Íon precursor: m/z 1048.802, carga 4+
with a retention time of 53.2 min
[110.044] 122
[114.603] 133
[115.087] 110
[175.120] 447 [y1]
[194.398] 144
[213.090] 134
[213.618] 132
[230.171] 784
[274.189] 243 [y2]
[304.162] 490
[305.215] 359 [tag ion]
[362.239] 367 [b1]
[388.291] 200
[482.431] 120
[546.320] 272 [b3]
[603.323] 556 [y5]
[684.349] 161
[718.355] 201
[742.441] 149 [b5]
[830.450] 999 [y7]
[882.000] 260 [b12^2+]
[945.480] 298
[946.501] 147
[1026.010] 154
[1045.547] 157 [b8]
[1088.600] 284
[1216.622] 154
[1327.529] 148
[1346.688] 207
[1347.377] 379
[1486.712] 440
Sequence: [+304.2071]-GPSPVSSEGIK[+304.2071]DFFSMK[+304.2071]PEWENLNQSNVR, probability 0.90
Mods: a TMTpro tag on the N-terminus, a TMTpro tag on K11 and a TMTpro tag on K17
Chemical formula: C168[13C]21H294N42[15N]6O56S
Theoretical neutral mass: 4191.1881 Da
Cleavages seen: 9 of 28
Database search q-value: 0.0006
Protein match: Solute carrier family 12 member 5 (Slc12a5, Q91V14)

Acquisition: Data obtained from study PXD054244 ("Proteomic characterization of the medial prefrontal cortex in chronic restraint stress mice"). Taxon: Mus musculus. Recorded for this sample: material: medial prefrontal cortex. The sample was digested using trypsin. Spectrometer: Orbitrap Fusion Lumos.